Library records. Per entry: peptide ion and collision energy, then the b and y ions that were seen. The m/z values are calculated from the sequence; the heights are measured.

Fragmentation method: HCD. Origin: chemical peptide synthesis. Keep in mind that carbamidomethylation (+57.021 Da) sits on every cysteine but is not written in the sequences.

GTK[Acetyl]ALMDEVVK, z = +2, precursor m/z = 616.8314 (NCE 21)
147.113 19 y1
159.076 6 b2
246.181 12 y2
329.182 36 b3
345.250 5 y3
400.219 41 b4
474.292 7 y4
513.303 28 b5
537.797 100 y9^2+
588.321 10 y10^2+
589.319 25 y5
644.344 10 b6
720.360 64 y6
759.371 3 b7
833.444 74 y7
888.413 3 b8
904.481 94 y8
987.482 7 b9
1074.586 13 y9
1086.550 12 b10

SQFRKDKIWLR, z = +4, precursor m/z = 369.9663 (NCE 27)
175.119 9 y1
216.098 10 b2
237.645 2 y3^2+
288.203 20 y2
294.187 4 y4^2+
358.234 4 y5^2+
372.233 5 y8^3+
415.748 2 y6^2+
421.256 100 y9^3+
445.746 4 b7^2+
463.942 29 y10^3+
474.282 66 y3
479.795 3 y7^2+
502.288 1 b8^2+
587.366 16 y4
631.380 1 y9^2+
715.461 3 y5

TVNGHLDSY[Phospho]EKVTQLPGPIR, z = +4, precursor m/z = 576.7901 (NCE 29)
175.119 3 y1
201.123 15 b2
270.169 30 y5^2+
315.166 1 b3
326.711 1 y6^2+
385.256 7 y3
442.277 17 y4
509.247 3 b5
539.330 100 y5
551.582 2 b14^3+
622.331 1 b6
644.991 6 y16^3+
652.414 7 y6
662.782 3 b11^2+
663.998 5 y17^3+
702.012 39 y18^3+
712.316 4 b12^2+
735.035 8 y19^3+
737.358 2 b7
762.840 4 b13^2+
780.473 4 y7
784.398 3 y13^2+
824.390 2 b8
826.869 12 b14^2+
841.911 7 y14^2+
881.520 8 y8
883.411 3 b15^2+
898.453 6 y15^2+
980.589 2 y9
1196.462 4 b10

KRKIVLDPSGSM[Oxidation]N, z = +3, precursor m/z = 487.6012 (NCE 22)
133.061 42 y1
280.096 6 y2
313.229 1 b5^2+
367.128 2 y3
369.771 3 b6^2+
427.285 26 b7^2+
519.327 6 b9^2+
547.838 15 b10^2+
591.354 35 b11^2+
608.234 6 y6
664.871 100 b12^2+
853.562 5 b7

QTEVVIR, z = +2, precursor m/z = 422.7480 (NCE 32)
175.119 76 y1
230.114 2 b2
288.203 50 y2
387.271 100 y3
486.340 69 y4
615.382 91 y5
716.430 29 y6

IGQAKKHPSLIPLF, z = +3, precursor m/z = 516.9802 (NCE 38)
166.086 100 y1
171.113 6 b2
279.170 5 y2
299.171 12 b3
370.208 5 b4
376.223 4 y3
430.759 2 b8^2+
474.275 12 b9^2+
498.303 2 b5
530.817 53 b10^2+
587.359 60 b11^2+
626.398 2 b6
635.885 11 b12^2+
689.423 1 y6
692.427 3 b13^2+
763.457 3 b7
860.510 3 b8
947.542 2 b9
1060.626 4 b10
1173.710 3 b11